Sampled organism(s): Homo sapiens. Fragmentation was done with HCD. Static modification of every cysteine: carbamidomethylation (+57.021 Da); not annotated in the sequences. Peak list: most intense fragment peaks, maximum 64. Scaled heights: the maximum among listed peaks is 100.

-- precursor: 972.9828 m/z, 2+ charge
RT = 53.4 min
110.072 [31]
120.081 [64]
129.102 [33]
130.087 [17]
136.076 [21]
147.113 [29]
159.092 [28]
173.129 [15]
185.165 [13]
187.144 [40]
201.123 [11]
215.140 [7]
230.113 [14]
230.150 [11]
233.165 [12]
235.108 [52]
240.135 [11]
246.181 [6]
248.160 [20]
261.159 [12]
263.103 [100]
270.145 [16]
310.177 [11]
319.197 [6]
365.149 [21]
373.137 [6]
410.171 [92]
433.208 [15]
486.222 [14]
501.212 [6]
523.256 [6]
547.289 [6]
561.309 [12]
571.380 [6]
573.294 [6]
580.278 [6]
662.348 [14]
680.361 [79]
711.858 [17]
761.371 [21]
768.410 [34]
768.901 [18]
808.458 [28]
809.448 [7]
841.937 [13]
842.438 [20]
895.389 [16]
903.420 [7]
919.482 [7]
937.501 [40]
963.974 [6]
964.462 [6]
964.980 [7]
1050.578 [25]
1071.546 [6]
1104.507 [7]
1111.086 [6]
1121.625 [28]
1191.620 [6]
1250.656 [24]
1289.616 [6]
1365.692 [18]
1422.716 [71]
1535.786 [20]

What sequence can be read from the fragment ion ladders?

At charge 2+, a precursor m/z of 972.9828 gives a neutral mass of 1943.951 Da.

Reading from the C-terminal end, the y series starts at water plus a proton (19.018):
y1 147.113: +128.095 = K
y2 248.160: +101.047 = T
y3 319.197: +71.037 = A
y 680.361: +361.164 = a gap of unknown composition
y 808.458: +128.097 = K
y 937.501: +129.043 = E
y 1050.578: +113.077 = L/I
y 1121.625: +71.047 = A
y 1250.656: +129.031 = E
y 1365.692: +115.036 = D
y 1422.716: +57.024 = G
y 1535.786: +113.070 = L/I
Intact peptide (MH+) less the final y ion: 409.17 = a gap of unknown composition

b ladder from the N-terminus, baseline proton = 1.007:
b2 263.103: +262.096 = possibly D + F, or M + M (order not shown)
b3 410.171: +147.068 = F
b4 523.256: +113.085 = L/I
b5 580.278: +57.022 = G
b 895.389: +315.111 = possibly E + W (order not shown)

Reading, N- to C-terminus: (262.096 Da)FLGDEALEK(361.164 Da)ATK (unresolved stretches are given as masses). L = Leu or Ile.

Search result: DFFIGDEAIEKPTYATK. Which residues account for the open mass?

- DF: calculated 262.095, observed 262.096
- PTY: calculated 361.164, observed 361.164
Calculated mass 1943.952 Da; observed 1943.951 Da.

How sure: 99%
Assigned peaks: 120.081 = immonium F; 129.102 = y1-18; 130.087 = y1-17; 136.076 = immonium Y; 147.113 = y1; 230.150 = y2-18; 233.165 = internal-FI-28; 235.108 = a2; 248.160 = y2; 261.159 = internal-FI; 263.103 = b2; 319.197 = y3; 373.137 = internal-GDEA; 410.171 = b3; 433.208 = internal-FIGD; 523.256 = b4; 561.309 = y10(2+); 580.278 = b5; 662.348 = y6-18; 680.361 = y6; 711.858 = y13(2+); 768.410 = y14(2+); 808.458 = y7; 841.937 = y15(2+); 842.438 = y15(2+) M+1; 895.389 = b8; 919.482 = y8-18; 937.501 = y8; 963.974 = precursor-18(2+); 964.462 = precursor-17(2+); 1050.578 = y9; 1121.625 = y10; 1250.656 = y11; 1365.692 = y12; 1422.716 = y13; 1535.786 = y14